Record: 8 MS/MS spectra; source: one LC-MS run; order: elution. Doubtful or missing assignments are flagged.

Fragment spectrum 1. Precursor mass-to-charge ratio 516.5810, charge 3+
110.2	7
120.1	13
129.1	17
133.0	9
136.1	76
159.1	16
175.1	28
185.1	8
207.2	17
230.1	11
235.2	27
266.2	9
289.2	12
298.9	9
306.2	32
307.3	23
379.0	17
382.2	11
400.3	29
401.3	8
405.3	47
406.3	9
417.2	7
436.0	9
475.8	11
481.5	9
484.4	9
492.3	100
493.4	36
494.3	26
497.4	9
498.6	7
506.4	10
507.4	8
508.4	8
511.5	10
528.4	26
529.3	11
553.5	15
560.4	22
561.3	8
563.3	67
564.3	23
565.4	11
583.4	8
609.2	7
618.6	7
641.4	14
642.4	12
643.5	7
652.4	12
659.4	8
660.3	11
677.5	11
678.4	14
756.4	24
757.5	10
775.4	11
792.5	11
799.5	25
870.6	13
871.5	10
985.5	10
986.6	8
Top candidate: YVHQLDNN[Deamidated]ASVMR, fair, 70% or YVHQLDN[Deamidated]NASVMR, speculative, 25%
The fragments leave the site open.
Peaks accounted for (first sequence): 110.2: immonium H | 136.1: immonium Y | 175.1: y(1) | 235.2: a(2) | 289.2: y(2)-NH3 | 306.2: y(2) | 379.0: b(6)^2+ | 382.2: b(3)-H2O | 400.3: b(3) | 401.3: b(3) isotope | 405.3: y(3) | 406.3: y(3) isotope | 436.0: b(7)^2+ | 484.4: b(8)-H2O^2+ | 492.3: y(4) | 528.4: b(4) | 529.3: b(4) isotope | 563.3: y(5) | 564.3: y(5) isotope | 641.4: b(5) | 678.4: y(6) | 756.4: b(6) | 757.5: b(6) isotope | 775.4: y(7)-NH3 | 792.5: y(7) | 870.6: b(7) | 985.5: b(8)

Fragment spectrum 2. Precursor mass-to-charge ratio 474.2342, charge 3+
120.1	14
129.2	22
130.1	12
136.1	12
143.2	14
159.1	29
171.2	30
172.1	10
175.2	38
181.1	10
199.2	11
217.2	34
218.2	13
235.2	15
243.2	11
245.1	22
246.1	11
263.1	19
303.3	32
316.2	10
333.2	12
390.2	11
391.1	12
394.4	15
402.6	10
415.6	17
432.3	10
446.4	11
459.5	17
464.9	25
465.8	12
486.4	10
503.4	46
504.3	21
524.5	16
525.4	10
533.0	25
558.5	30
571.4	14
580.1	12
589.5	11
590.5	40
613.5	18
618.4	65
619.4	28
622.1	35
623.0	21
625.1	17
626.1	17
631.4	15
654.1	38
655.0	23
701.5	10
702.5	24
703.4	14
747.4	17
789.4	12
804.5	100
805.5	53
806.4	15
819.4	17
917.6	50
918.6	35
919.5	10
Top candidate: IGAN[Deamidated]M[Oxidation]IWDAEKR, good, 90%
Peaks accounted for: 143.2: a(2) | 159.1: immonium W | 171.2: b(2) | 175.2: y(1) | 303.3: y(2) | 402.6: b(7)^2+ or y(6)^2+ | 432.3: y(3) | 459.5: y(7)^2+ | 503.4: y(4) | 533.0: y(8)^2+ | 590.5: y(9)^2+ | 618.4: y(5) | 619.4: y(5) isotope | 626.1: y(10)^2+ | 654.1: y(11)^2+ | 804.5: y(6) | 805.5: y(6) isotope | 917.6: y(7) | 918.6: y(7) isotope

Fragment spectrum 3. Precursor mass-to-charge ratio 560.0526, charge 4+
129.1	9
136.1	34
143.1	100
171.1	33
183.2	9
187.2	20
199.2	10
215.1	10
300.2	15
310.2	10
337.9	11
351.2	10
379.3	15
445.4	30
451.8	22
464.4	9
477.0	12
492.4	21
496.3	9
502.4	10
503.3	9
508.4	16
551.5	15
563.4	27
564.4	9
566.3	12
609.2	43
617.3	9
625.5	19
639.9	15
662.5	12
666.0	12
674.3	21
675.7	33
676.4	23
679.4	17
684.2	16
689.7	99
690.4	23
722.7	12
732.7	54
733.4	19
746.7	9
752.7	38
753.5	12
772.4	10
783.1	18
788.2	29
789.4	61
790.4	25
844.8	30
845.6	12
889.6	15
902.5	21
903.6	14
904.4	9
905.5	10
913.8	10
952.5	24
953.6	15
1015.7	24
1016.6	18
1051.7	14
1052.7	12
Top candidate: AVAGLHIAPEYVLIDGNRCPK as its M+1 isotope, good, 90%
Peaks accounted for: 129.1: y(1)-H2O | 136.1: immonium Y | 143.1: a(2) | 171.1: b(2) | 451.8: y(8)^2+ | 503.3: y(4) | 508.4: y(9)^2+ | 609.2: y(16)^3+ | 617.3: y(5) | 662.5: b(7) | 674.3: y(6) | 689.7: y(19)^3+ | 722.7: y(20)^3+ | 733.4: b(8) | 752.7: y(13)^2+ | 788.2: y(14)^2+ | 789.4: y(7) | 790.4: y(7) isotope | 844.8: y(15)^2+ | 902.5: y(8) | 903.6: y(8) isotope | 1015.7: y(9) | 1016.6: y(9) isotope

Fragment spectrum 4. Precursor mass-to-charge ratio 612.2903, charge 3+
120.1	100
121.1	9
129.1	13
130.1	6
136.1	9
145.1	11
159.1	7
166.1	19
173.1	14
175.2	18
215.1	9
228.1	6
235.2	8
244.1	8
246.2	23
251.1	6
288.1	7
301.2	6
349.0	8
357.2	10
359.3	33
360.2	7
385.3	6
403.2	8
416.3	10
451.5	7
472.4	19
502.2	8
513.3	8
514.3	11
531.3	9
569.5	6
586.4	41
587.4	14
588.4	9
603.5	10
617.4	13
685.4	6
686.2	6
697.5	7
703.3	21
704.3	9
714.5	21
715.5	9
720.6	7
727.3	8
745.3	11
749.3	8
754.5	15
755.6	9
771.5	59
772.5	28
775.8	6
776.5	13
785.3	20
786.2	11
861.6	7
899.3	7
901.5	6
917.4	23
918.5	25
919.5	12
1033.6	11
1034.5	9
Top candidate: TAQDN[Deamidated]GDVDFGQNLIAR, firm, 98%
Peaks accounted for: 120.1: immonium F | 145.1: a(2) | 173.1: b(2) | 175.2: y(1) | 228.1: y(2)-H2O | 246.2: y(2) | 301.2: b(3) | 359.3: y(3) | 360.2: y(3) isotope | 416.3: b(4) | 472.4: y(4) | 514.3: b(5)-NH3 | 531.3: b(5) | 586.4: y(5) | 587.4: y(5) isotope | 685.4: b(7)-H2O | 697.5: y(6)-NH3 | 703.3: b(7) | 704.3: b(7) isotope | 714.5: y(6) | 715.5: y(6) isotope | 754.5: y(7)-NH3 | 755.6: y(7)-NH3 isotope | 771.5: y(7) | 772.5: y(7) isotope | 785.3: b(8)-NH3 | 786.2: b(8)-NH3 isotope | 899.3: b(9)-H2O | 917.4: b(9) | 918.5: y(8) | 919.5: y(8) isotope | 1033.6: y(9) | 1034.5: y(9) isotope

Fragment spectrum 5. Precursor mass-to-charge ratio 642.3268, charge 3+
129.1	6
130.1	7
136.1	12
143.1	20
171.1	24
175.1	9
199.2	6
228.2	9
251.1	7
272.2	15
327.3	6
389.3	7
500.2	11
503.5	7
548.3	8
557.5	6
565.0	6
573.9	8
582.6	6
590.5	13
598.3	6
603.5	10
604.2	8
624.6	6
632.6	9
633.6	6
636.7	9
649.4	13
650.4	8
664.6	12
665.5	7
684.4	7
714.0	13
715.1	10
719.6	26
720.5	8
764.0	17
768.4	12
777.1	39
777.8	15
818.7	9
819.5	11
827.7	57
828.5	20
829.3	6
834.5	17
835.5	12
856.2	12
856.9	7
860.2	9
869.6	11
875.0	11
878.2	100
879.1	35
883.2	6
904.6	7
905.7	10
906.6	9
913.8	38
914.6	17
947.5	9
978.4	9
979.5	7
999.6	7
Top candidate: VATTDEEPILGQTYLPR and a sodium ion in place of a proton (+21.982 Da), position not fixed by the fragments, good, 90%
Peaks accounted for: 136.1: immonium Y | 143.1: a(2) | 171.1: b(2) | 175.1: y(1) | 272.2: y(2) or b(3) | 389.3: y(6)^2+ | 548.3: y(4) | 636.7: precursor-H2O^3+ | 649.4: y(5) | 719.6: y(12)^2+ | 777.1: y(13)^2+ | 827.7: y(14)^2+ or b(15)^2+ | 834.5: y(7) | 835.5: y(7) isotope | 878.2: y(15)^2+ | 904.6: y(16)-H2O^2+ | 913.8: y(16)^2+ | 947.5: y(8) | 978.4: b(9) | 979.5: b(9) isotope

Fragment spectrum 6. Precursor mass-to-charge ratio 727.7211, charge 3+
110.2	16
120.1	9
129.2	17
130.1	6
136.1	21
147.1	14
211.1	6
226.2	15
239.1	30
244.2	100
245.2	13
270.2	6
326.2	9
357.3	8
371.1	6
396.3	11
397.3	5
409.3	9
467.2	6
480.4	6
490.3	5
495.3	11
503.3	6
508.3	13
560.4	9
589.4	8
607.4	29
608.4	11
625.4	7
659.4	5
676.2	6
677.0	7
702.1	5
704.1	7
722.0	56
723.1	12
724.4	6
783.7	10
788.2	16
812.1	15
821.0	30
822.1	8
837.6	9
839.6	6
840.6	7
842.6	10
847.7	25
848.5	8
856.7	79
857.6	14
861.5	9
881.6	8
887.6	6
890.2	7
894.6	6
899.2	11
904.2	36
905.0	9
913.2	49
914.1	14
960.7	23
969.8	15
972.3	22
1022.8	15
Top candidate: HTGLVVPLDAANVDTDAIIPK and a sodium ion in place of a proton (+21.982 Da), position not fixed by the fragments, good, 90%
Peaks accounted for: 120.1: b(2)^2+ | 129.2: y(1)-H2O | 147.1: y(1) | 211.1: a(2) | 226.2: y(2)-H2O | 239.1: b(2) | 244.2: y(2) | 357.3: y(3) | 409.3: b(4) | 480.4: a(5) | 490.3: b(5)-H2O | 508.3: b(5) | 589.4: b(6)-H2O | 607.4: b(6) | 608.4: b(6) isotope | 625.4: y(12)^2+ | 722.0: precursor-H2O^3+ | 788.2: y(15)^2+ | 812.1: b(16)-H2O^2+ | 821.0: b(16)^2+ | 837.6: y(16)^2+ | 847.7: b(17)-H2O^2+ | 856.7: b(17)^2+ | 894.6: y(8) | 904.2: b(18)-H2O^2+ | 913.2: b(18)^2+ | 960.7: b(19)-H2O^2+ | 969.8: b(19)^2+ | 972.3: y(19)^2+ | 1022.8: y(20)^2+

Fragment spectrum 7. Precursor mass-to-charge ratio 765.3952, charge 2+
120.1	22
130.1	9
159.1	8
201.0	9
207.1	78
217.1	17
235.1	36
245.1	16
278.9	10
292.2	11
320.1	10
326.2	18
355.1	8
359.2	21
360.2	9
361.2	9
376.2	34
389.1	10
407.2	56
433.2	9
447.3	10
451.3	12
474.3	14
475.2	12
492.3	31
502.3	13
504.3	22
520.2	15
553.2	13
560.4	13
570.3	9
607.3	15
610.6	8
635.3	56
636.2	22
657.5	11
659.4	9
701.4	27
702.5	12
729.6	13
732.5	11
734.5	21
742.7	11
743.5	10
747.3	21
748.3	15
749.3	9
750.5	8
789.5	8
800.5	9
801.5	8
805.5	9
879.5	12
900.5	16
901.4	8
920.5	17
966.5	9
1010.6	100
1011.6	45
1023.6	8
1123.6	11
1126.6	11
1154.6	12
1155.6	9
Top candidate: SFGDIPLVHGMPFI, firm, 99%
Peaks accounted for: 120.1: immonium F | 207.1: a(2) | 217.1: b(2)-H2O | 235.1: b(2) | 292.2: b(3) | 376.2: y(3) | 389.1: b(4)-H2O | 407.2: b(4) | 492.3: a(5) | 502.3: b(5)-H2O | 520.2: b(5) | 701.4: y(6) | 702.5: y(6) isotope | 800.5: y(7) | 966.5: b(9) | 1010.6: y(9) | 1011.6: y(9) isotope | 1023.6: b(10) | 1123.6: y(10) | 1126.6: a(11) | 1154.6: b(11) | 1155.6: b(11) isotope

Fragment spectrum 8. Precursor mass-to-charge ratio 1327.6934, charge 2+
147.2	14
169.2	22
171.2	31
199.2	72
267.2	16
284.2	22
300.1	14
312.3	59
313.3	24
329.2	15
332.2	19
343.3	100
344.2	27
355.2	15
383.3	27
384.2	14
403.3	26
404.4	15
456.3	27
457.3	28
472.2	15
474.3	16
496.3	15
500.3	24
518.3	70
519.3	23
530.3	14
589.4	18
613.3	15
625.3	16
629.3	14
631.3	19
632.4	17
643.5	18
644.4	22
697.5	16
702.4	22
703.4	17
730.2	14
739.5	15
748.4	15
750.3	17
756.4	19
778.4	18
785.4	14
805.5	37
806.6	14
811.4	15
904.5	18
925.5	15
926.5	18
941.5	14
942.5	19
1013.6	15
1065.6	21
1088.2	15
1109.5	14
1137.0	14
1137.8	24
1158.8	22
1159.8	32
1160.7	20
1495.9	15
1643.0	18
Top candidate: VVIAPSFADIFYGN[Deamidated]SFNNQLLPVK, good, 85% or VVIAPSFADIFYGNSFN[Deamidated]NQLLPVK, speculative, 10%
The fragments leave the site open.
Peaks accounted for (first sequence): 147.2: y(1) | 171.2: a(2) | 199.2: b(2) | 284.2: a(3) | 312.3: b(3) | 343.3: y(3) | 355.2: a(4) | 383.3: b(4) | 456.3: y(4) | 697.5: y(6) | 785.4: b(8) | 811.4: y(7) | 925.5: y(8) | 1013.6: b(10) | 1088.2: y(19)^2+ | 1159.8: y(10) | 1495.9: b(14)

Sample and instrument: Protease used: trypsin. Precursors were fragmented using HCD; instrument: Orbitrap Fusion. MS2 resolution: low (0.5 m/z tolerance).